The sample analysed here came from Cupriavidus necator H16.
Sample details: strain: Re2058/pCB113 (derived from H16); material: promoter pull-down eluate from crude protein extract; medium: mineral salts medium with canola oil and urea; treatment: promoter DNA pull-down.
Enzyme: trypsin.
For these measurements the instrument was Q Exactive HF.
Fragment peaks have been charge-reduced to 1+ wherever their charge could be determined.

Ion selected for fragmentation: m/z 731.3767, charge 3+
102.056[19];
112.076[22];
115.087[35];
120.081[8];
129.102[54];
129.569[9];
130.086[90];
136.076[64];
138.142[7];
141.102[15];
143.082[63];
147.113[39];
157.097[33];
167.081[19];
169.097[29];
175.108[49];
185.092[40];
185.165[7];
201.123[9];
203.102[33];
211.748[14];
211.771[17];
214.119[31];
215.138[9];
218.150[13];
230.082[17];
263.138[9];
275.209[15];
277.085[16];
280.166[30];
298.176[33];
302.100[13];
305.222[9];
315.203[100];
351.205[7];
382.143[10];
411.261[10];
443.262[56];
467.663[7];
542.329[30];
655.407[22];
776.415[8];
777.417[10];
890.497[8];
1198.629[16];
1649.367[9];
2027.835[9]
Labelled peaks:
147.113 → y(1) +K
218.150 → y(2) +A
315.203 → y(3) +P
443.262 → y(5) +GA
542.329 → y(6) +V
655.407 → y(7) +L
1198.629 → y(12)
203.102 → b(2) +TT
129.102 → y(1)-H2O
130.086 → y(1)-NH3
201.123 → y(2)-NH3
298.176 → y(3)-NH3
185.092 → b(2)-H2O
175.108 → a(2)
141.102 → int. AP-CO
157.097 → int. VG
169.097 → int. AP
277.085 → int. M(ox)E
302.100 → int. EDG
382.143 → int. AYM(ox)
411.261 → int. PSII
102.056 → imm. E
136.076 → imm. Y
Candidate peptides:
* TTPSIIAYM(ox)EDGEILVGAPAK - strong, 90%
Modified residues: oxidation on M9
Precursor mass error: +0.0 ppm
Matched intensity: 68%
Protein match: Chaperone protein DnaK (dnaK, Q0K757)
Taxon: Cupriavidus necator
Measured neutral mass: 2191.108 Da